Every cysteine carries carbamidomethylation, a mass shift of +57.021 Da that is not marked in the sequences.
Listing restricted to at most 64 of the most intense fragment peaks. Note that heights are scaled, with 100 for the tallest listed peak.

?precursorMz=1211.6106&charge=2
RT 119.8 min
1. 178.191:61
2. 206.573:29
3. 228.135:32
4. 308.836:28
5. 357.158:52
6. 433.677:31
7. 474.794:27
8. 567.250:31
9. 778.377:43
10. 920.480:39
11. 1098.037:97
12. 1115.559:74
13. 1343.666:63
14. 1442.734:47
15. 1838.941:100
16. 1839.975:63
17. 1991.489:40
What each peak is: y6 778.38, y9 +HSI 1115.56, y11 +ID 1343.67, y12 +V 1442.73, y16 1838.94, y19²⁺ +PVC 1098.04, b2 +IN 228.14, b5-NH3 567.25, int(PVC) 357.16
What it could be:
  INPVCPADLVIDHSIQVDFNR, very likely, 90%
Modifications: only the fixed ones | Formula: C106H168N30O33S | Calculated monoisotopic mass: 2421.2111 Da | Error: -1.8 ppm | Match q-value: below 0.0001 | Protein match: Cytoplasmic aconitate hydratase (ACO1, P21399) | Residues: 114-134 | Organism: Homo sapiens

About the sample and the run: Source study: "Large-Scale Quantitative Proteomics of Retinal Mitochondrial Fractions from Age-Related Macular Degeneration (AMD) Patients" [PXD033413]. This sample is of Homo sapiens origin. Sample conditions: material: retinal pigment epithelium, organelle-enriched fraction; clinical group: early AMD (Minnesota Grading System stage 2). The peptides come from proteins digested with trypsin. The mass spectrometer was Orbitrap Fusion Lumos.